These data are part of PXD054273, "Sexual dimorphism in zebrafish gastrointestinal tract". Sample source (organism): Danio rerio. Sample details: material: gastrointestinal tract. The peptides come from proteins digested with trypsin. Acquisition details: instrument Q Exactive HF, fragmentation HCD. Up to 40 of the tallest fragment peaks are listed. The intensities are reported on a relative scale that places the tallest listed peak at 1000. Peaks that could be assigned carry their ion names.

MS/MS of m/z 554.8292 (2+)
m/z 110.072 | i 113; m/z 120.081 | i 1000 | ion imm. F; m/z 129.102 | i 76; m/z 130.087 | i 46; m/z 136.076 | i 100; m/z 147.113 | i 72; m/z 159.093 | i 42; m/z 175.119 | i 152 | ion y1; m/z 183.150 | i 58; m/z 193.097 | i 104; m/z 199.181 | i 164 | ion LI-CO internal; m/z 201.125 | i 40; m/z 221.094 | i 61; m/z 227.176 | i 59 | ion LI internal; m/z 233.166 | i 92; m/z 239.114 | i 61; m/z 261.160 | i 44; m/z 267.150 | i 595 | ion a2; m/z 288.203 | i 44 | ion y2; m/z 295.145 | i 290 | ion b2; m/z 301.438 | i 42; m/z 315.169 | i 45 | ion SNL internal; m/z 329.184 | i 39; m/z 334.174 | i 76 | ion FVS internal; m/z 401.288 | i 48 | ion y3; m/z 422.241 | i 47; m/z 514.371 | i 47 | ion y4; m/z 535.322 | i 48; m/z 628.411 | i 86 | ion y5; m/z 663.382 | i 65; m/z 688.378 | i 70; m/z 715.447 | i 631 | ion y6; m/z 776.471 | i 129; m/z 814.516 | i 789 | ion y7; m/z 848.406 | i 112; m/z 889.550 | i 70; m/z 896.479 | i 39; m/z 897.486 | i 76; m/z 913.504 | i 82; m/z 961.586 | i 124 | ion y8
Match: FFVSNLIIR
Reliability: high, 99%
Next best: n/a
Formula: C54H85N13O12 | Precursor mass error: -0.2 ppm | Bond coverage: 8 of 8 | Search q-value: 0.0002 | Source protein: Uncharacterized protein isoform X1 (LOC101882795, A0AC58HXM7) | Location: 842-850 | Taxon: Danio rerio | Measured neutral mass: 1107.644 Da